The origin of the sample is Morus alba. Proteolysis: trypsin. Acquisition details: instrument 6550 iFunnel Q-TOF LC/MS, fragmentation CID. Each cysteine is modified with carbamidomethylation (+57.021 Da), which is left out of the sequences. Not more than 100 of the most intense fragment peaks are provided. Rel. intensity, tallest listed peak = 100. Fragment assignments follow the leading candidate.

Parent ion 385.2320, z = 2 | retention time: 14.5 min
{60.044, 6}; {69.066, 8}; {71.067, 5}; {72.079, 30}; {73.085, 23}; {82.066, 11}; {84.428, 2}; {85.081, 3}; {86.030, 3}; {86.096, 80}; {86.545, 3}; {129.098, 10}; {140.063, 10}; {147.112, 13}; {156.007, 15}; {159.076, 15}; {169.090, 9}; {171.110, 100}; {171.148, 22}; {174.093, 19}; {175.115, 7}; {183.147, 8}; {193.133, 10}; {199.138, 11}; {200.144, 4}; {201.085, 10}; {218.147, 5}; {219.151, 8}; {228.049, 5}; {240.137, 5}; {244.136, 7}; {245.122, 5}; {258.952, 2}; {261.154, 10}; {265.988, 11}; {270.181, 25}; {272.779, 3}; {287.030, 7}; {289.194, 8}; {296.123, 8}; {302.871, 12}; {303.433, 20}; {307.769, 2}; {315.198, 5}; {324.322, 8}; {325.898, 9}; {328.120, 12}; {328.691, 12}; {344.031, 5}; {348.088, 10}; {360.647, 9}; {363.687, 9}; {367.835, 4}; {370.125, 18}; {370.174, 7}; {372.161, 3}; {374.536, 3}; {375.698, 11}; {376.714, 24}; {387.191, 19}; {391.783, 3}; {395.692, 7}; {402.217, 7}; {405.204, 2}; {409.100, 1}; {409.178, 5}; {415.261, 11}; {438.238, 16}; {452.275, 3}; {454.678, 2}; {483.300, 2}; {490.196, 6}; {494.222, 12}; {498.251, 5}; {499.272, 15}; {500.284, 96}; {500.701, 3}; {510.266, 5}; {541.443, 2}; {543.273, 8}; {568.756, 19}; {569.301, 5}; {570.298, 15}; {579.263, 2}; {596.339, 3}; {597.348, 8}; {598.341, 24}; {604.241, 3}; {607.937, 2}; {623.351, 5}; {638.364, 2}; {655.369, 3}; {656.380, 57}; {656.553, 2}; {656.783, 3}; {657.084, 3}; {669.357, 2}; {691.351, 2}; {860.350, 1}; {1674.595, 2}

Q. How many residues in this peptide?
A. It contains 8 residues.

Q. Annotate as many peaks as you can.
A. 147.112 y1; 218.147 y2; 315.198 y3; 500.284 y5; 656.380 y7; 328.691 y7^2; 171.110 b2; 270.181 b3; 623.351 b7; 438.238 b5-NH3; 376.714 parent-NH3^2; 72.079 imm V; 86.096 imm L/I

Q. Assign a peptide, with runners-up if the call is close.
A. IGVGQPAK
Estimated probability: 95%